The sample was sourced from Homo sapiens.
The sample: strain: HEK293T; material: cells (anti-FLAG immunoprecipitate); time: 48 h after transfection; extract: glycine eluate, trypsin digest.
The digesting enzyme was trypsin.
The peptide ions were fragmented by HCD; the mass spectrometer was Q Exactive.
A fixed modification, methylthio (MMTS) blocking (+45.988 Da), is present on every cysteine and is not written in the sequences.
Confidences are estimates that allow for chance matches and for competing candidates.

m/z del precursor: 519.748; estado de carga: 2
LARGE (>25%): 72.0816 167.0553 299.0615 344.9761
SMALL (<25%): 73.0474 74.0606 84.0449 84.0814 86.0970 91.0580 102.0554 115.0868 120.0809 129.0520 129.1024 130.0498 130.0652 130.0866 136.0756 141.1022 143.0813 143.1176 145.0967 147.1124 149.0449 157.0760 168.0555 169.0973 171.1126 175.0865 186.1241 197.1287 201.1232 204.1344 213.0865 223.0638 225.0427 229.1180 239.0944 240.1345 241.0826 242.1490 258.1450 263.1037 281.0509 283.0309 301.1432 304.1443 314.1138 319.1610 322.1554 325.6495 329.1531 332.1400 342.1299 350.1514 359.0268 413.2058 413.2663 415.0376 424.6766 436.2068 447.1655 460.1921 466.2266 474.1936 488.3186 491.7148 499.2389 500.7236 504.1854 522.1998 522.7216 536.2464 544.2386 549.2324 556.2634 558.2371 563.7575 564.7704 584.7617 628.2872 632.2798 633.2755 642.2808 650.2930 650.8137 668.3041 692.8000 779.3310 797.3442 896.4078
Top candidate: AAVEW[Oxidation]FDGK (90%)
Elemental formula: C48H67N11O15; Calculated monoisotopic mass: 1037.4818 Da; Bond coverage: 7 of 8; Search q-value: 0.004; Protein: RNA-binding protein EWS (EWSR1, Q01844); Location: 425-433; Organism: Homo sapiens
Annotated peaks:
* 72.0816 = V immonium
* 84.0449 = E-H2O immonium
* 84.0814 = K-NH3 immonium
* 102.0554 = E immonium
* 115.0868 = a2
* 120.0809 = F immonium
* 129.1024 = y1-H2O
* 130.0866 = y1-NH3
* 143.0813 = b2
* 147.1124 = y1
* 186.1241 = y2-H2O
* 204.1344 = y2
* 242.1490 = b3
* 319.1610 = y3
* 325.6495 = y5-H2O^2+
* 466.2266 = y4
* 522.1998 = internal W[Oxidation]FDG
* 650.2930 = y5-H2O
* 668.3041 = y5
* 779.3310 = y6-H2O
* 797.3442 = y6
* 896.4078 = y7